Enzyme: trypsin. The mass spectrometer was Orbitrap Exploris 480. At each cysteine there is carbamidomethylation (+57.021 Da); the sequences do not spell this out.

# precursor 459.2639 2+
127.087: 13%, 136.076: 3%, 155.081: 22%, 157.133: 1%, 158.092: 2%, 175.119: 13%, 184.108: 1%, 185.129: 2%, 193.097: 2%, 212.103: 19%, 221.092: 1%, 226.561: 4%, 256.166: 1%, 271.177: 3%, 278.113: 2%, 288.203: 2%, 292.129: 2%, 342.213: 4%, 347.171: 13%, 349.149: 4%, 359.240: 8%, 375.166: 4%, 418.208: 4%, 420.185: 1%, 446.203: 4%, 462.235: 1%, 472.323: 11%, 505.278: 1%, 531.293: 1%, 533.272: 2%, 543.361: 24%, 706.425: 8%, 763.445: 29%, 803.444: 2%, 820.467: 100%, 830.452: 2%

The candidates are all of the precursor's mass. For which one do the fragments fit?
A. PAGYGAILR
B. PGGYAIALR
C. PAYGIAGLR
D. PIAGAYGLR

Option: B; peptide: PGGYAIALR. Matched b and y ions stand at 5 for A, 12 for B, 3 for C and 3 for D.

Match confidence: very high, 99%
Assignments: 127.087 is a2; 136.076 is imm Y; 155.081 is b2; 157.133 is int AI-CO; 158.092 is y1-NH3; 175.119 is y1; 184.108 is a3; 185.129 is int AI; 193.097 is int GY-CO; 212.103 is b3; 221.092 is int GY; 256.166 is int AIA; 271.177 is y2-NH3; 278.113 is int GGY; 288.203 is y2; 292.129 is int GYA; 342.213 is y3-NH3; 347.171 is a4; 349.149 is int GGYA; 359.240 is y3; 375.166 is b4; 418.208 is a5; 446.203 is b5; 472.323 is y4; 543.361 is y5; 706.425 is y6; 763.445 is y7; 803.444 is y8-NH3; 820.467 is y8